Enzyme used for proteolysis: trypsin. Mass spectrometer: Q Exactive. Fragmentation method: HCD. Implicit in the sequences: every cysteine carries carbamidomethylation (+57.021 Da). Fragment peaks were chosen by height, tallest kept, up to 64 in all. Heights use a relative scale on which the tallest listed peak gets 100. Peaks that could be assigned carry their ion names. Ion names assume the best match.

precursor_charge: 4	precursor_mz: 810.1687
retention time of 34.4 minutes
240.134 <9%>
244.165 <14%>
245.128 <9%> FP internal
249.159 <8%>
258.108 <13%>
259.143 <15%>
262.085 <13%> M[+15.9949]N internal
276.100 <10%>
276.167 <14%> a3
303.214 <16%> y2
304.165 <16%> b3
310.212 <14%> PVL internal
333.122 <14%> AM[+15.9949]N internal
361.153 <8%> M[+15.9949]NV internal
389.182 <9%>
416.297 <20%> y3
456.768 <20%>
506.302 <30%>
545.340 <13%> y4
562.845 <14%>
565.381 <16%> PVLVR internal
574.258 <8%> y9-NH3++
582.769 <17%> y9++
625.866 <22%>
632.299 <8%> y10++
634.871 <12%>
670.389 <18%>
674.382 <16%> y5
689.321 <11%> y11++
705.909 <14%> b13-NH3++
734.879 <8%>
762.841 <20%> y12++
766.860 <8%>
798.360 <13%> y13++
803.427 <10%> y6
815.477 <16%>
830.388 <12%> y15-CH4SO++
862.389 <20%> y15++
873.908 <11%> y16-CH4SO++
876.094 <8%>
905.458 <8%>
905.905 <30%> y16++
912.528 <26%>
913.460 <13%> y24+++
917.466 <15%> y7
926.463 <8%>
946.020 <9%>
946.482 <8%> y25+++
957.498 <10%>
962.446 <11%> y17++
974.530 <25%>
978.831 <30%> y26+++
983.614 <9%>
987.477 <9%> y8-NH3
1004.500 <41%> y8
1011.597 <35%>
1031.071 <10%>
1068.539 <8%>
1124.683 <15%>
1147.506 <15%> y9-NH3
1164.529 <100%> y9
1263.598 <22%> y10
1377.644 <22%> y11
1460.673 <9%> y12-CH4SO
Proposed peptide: VGFPVLVRPSYVLSGAAM[+15.9949]NVCSNEEELKR
ID confidence: 0.99
Elemental formula: C141H229N39O44S2; Bond coverage: 18 of 28; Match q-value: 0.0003